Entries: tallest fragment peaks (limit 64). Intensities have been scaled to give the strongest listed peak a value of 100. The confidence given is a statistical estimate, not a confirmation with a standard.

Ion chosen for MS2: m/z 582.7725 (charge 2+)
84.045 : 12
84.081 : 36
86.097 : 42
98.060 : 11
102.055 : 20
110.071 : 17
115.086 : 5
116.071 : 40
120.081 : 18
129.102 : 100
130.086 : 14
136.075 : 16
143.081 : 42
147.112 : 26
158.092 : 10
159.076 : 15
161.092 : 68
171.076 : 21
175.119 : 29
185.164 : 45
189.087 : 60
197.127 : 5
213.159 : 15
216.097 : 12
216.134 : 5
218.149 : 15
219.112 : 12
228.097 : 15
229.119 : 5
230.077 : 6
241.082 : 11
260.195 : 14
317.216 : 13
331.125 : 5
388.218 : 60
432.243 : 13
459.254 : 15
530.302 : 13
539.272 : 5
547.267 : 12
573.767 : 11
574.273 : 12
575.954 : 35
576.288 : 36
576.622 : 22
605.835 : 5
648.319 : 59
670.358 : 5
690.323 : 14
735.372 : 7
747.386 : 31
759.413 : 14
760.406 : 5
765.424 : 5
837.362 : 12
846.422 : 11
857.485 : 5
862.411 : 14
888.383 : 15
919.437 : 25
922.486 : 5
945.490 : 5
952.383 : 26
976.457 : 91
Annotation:
* 129.102 = y1-H2O
* 976.457 = y10
* 161.092 = a2
* 189.087 = b2
* 648.319 = y6
* 84.081 = imm K-NH3
* 747.386 = y7
* 147.112 = y1
* 919.437 = y9
* 171.076 = b2-H2O
* 218.149 = y2
* 228.097 = b3-H2O
* 130.086 = y1-NH3
* 862.411 = y8
* 432.243 = y4
* 317.216 = y3
* 574.273 = precursor-H2O 2+ 13C
* 547.267 = y5
* 216.097 = internal-TGG
* 573.767 = precursor-H2O 2+
* 230.077 = internal-GGD
* 331.125 = internal-TGGD
Proposed peptide: STGGDVTDDVAK
Confidence in the match: high
Chemical formula: C46H77N13O22
Calculated mass: 1163.5306 Da
Precursor mass error: -0.1 ppm
Intensity explained: 48%
Backbone bonds with an ion: 10 of 11
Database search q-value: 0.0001
Precursor neutral mass: 1163.530 Da
Residues whose order the peaks leave open: S1-T2

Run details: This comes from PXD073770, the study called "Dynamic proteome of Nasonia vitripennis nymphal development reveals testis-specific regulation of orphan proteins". Species: Nasonia vitripennis. The protein sample was treated with trypsin for digestion. Spectra were acquired on Q Exactive HF.